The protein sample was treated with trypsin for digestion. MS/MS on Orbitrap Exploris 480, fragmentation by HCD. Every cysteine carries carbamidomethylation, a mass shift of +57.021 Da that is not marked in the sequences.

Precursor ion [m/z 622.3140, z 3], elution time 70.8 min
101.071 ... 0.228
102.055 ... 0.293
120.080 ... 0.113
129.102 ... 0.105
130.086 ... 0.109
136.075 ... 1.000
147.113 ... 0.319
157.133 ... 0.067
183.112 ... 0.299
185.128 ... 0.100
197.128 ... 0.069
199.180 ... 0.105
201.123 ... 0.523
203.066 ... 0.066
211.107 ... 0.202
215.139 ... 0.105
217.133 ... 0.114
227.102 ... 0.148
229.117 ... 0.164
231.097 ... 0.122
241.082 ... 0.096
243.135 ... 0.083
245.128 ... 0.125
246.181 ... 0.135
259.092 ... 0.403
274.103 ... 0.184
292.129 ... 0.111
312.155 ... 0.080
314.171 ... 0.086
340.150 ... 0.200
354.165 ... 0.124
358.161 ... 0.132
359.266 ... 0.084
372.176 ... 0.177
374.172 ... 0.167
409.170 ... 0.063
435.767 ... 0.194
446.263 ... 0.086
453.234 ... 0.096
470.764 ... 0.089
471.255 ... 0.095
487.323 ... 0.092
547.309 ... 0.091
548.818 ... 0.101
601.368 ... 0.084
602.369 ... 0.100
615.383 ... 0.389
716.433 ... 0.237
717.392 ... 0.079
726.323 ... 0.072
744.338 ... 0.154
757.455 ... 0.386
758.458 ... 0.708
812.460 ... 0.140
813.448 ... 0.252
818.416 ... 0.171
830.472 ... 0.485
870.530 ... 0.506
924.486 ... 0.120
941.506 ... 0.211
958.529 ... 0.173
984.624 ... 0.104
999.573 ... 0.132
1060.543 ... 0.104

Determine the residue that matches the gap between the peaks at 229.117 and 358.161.
With a residue mass of 129.043, glutamate (E) matches the gap of 129.044.

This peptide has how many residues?
Number of residues: 17.

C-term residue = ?
It is lysine (K).

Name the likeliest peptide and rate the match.
1) EVELSDAYQNTGAQLVK (prob. 0.99)

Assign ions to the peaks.
y1: 147.113
y2: 246.181
y3: 359.266
y4: 487.323
y6: 615.383
y7: 716.433
y8: 830.472
y9: 958.529
b2: 229.117
b3: 358.161
b7: 744.338
y1-H2O: 129.102
y1-NH3: 130.086
y8-H2O: 812.460
y8-NH3: 813.448
y9-NH3: 941.506
y9-H2O++: 470.764
y9-NH3++: 471.255
b2-H2O: 211.107
b3-H2O: 340.150
b4-H2O: 453.234
b7-H2O: 726.323
a1: 102.055
a2: 201.123
SD internal: 203.066
EL-CO internal: 215.139
EL internal: 243.135
SDA internal: 274.103
YQ internal: 292.129
immonium Q: 101.071
immonium Y: 136.075

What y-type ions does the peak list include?
y1, y2, y3, y4, y6, y7, y8 and y9.

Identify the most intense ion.
The m/z 136.075 peak is immonium Y, meaning the immonium ion of tyrosine.